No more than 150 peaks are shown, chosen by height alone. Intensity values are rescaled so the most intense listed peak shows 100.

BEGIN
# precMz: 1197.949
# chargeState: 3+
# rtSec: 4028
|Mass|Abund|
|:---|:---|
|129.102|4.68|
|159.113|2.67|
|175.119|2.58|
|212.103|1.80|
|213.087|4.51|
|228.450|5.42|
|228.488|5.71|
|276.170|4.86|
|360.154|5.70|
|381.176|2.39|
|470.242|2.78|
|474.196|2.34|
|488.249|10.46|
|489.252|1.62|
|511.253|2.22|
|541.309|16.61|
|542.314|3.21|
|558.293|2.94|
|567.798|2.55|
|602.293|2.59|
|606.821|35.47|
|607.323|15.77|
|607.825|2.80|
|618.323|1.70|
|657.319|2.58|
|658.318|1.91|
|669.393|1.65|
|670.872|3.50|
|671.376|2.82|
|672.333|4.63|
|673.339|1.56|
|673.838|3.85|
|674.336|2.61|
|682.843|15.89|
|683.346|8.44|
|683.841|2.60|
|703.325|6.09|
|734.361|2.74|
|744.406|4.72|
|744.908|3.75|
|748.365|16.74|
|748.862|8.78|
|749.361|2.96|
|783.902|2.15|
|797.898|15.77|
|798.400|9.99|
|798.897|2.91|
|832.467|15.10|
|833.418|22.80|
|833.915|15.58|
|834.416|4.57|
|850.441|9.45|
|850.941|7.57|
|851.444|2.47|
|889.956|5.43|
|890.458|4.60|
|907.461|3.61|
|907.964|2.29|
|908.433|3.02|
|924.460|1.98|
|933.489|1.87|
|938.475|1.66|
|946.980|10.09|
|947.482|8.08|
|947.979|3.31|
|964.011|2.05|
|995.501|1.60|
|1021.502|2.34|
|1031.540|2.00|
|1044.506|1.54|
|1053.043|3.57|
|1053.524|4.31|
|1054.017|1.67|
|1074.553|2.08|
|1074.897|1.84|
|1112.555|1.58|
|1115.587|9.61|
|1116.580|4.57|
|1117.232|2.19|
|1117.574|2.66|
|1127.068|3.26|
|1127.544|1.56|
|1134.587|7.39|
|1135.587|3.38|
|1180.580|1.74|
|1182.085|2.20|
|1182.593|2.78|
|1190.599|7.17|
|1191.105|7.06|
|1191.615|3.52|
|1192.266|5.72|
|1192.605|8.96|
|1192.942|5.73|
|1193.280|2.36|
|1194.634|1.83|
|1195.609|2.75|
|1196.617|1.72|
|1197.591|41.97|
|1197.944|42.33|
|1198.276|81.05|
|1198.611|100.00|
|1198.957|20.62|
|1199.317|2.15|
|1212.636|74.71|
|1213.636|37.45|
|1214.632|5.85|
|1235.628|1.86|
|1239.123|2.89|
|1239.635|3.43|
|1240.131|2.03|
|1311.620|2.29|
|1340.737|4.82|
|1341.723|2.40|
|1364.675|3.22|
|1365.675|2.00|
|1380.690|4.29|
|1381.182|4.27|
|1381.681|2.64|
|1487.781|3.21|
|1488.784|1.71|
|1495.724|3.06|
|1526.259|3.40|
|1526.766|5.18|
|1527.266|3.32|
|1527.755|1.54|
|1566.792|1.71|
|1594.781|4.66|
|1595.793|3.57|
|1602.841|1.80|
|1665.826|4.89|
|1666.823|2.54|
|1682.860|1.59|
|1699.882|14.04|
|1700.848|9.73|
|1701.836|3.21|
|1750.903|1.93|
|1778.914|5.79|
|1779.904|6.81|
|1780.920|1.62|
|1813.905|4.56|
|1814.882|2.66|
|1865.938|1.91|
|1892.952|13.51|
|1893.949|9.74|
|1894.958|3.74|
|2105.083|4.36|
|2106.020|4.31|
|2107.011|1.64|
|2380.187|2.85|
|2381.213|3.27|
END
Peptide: LEEERHNLITEMVALNPDFKPPADYKPPATR - 99%
Chemical formula: C160H251N43O49S | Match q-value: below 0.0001 | From protein: Splicing factor 1 (SF1, Q15637) | Organism: Homo sapiens
Interpreted peaks: 175.119 -> y1 | 276.170 -> y2 | 541.309 -> y5 | 669.393 -> y6 | 832.467 -> y7 | 1115.587 -> y10 | 558.293 -> y10 2+ | 1212.636 -> y11 | 606.821 -> y11 2+ | 1340.737 -> y12 | 670.872 -> y12 2+ | 1487.781 -> y13 | 744.406 -> y13 2+ | 1602.841 -> y14 | 1699.882 -> y15 | 850.441 -> y15 2+ | 1813.905 -> y16 | 907.461 -> y16 2+ | 964.011 -> y17 2+ | 1117.232 -> y29 3+ | 657.319 -> b5 | 908.433 -> b7 | 1021.502 -> b8 | 511.253 -> b8 2+ | 1134.587 -> b9 | 567.798 -> b9 2+ | 1235.628 -> b10 | 618.323 -> b10 2+ | 1364.675 -> b11 | 682.843 -> b11 2+ | 1495.724 -> b12 | 748.365 -> b12 2+ | 1594.781 -> b13 | 797.898 -> b13 2+ | 1665.826 -> b14 | 833.418 -> b14 2+ | 1778.914 -> b15 | 889.956 -> b15 2+ | 1892.952 -> b16 | 946.980 -> b16 2+ | 995.501 -> b17 2+ | 2380.187 -> b20 | 1190.599 -> b20 2+ | 1239.123 -> b21 2+ | 1380.690 -> b24 2+ | 1526.259 -> b26 2+ | 1194.634 -> y11-H2O | 1195.609 -> y11-NH3 | 1682.860 -> y15-NH3 | 673.838 -> b11-H2O 2+ | 938.475 -> b16-NH3 2+ | 1044.506 -> b18-NH3 2+ | 1182.085 -> b20-NH3 2+ | 1700.848 -> b30-NH3 2+ | 1566.792 -> a13 | 1750.903 -> a15 | 1192.266 -> parent-NH3 3+ | 1197.944 -> parent 3+ | 212.103 -> internal-NP | 213.087 -> internal-PD | 360.154 -> internal-PDF | 381.176 -> internal-PPAD | 474.196 -> internal-NPDF | 488.249 -> internal-PDFK | 672.333 -> internal-PPADYK | 489.252 -> internal-PDFK iso1 | 542.314 -> y5 iso1 | 607.323 -> y11 2+ iso1 | 607.825 -> y11 2+ iso2 | 658.318 -> b5 iso1 | 671.376 -> y12 2+ iso1 | 673.339 -> internal-PPADYK iso1 | 674.336 -> b11-H2O 2+ iso1 | 683.346 -> b11 2+ iso1 | 744.908 -> y13 2+ iso1 | 748.862 -> b12 2+ iso1 | 749.361 -> b12 2+ iso2 | 798.400 -> b13 2+ iso1 | 798.897 -> b13 2+ iso2 | 833.915 -> b14 2+ iso1 | 834.416 -> b14 2+ iso2 | 850.941 -> y15 2+ iso1 | 851.444 -> y15 2+ iso2 | 890.458 -> b15 2+ iso1 | 907.964 -> y16 2+ iso1 | 947.482 -> b16 2+ iso1 | 947.979 -> b16 2+ iso2 | 1117.574 -> y29 3+ iso1 | 1135.587 -> b9 iso1 | 1182.593 -> b20-NH3 2+ iso1 | 1191.105 -> b20 2+ iso1 | 1191.615 -> b20 2+ iso2 | 1192.605 -> parent-NH3 3+ iso1 | 1192.942 -> parent-NH3 3+ iso2 | 1193.280 -> parent-NH3 3+ iso3 | 1196.617 -> y11-NH3 iso1 | 1198.276 -> parent 3+ iso1 | 1198.611 -> parent 3+ iso2 | 1213.636 -> y11 iso1 | 1214.632 -> y11 iso2 | 1239.635 -> b21 2+ iso1 | 1240.131 -> b21 2+ iso2 | 1365.675 -> b11 iso1 | 1381.182 -> b24 2+ iso1 | 1381.681 -> b24 2+ iso2 | 1488.784 -> y13 iso1 | 1526.766 -> b26 2+ iso1 | 1527.266 -> b26 2+ iso2 | 1527.755 -> b26 2+ iso3 | 1595.793 -> b13 iso1 | 1666.823 -> b14 iso1 | 1779.904 -> b15 iso1 | 1780.920 -> b15 iso2 | 1893.949 -> b16 iso1 | 1894.958 -> b16 iso2

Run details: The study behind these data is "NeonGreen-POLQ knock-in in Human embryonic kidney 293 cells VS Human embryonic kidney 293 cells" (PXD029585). Species sampled: Homo sapiens. Recorded for this sample: strain: HEK-293T; material: nuclear extract; extract: mNeonGreen-Trap immunoprecipitation. The protease used was trypsin. Spectra were acquired by HCD fragmentation; the instrument was Orbitrap Exploris 480.